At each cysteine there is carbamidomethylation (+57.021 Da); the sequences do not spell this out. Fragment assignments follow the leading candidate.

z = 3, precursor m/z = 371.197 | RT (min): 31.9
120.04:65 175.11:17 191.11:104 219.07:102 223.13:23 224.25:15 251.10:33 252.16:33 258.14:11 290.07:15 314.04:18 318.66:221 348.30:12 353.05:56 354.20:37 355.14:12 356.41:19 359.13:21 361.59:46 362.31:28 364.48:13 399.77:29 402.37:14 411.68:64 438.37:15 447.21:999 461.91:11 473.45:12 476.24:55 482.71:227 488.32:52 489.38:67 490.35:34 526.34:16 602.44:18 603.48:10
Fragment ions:
318.66	y5²⁺
411.68	y7²⁺
447.21	y8²⁺
482.71	y9²⁺
219.07	b2
476.24	b5
399.77	b8²⁺
191.11	a2
Rank 1: FAAADGR(+10.01)VER(+10.01)
Confidence: almost certain, 99%
Calculated mass: 1110.5685 Da
Cleavages seen: 5 of 9
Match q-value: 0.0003
Species: Staphylococcus aureus
Residues whose order the peaks leave open: A4-D5, G6-V8, E9-R10

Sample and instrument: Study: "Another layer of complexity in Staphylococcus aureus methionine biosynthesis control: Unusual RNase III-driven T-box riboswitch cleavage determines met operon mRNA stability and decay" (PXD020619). The origin of the sample is Staphylococcus aureus subsp. aureus str. Newman. Glass-bead lysis, TCEP reduction, iodoacetamide alkylation, tryptic in-solution digest, C18 ZipTip desalting; nanoLC (20 cm C18, 180 min acetonitrile gradient) on Orbitrap Elite/Velos Pro, full scan at 60,000 resolution, top-20 CID MS/MS in ion trap. enzyme=trypsin. The data were collected using CID fragmentation. MS2 resolution: low (0.5 m/z tolerance).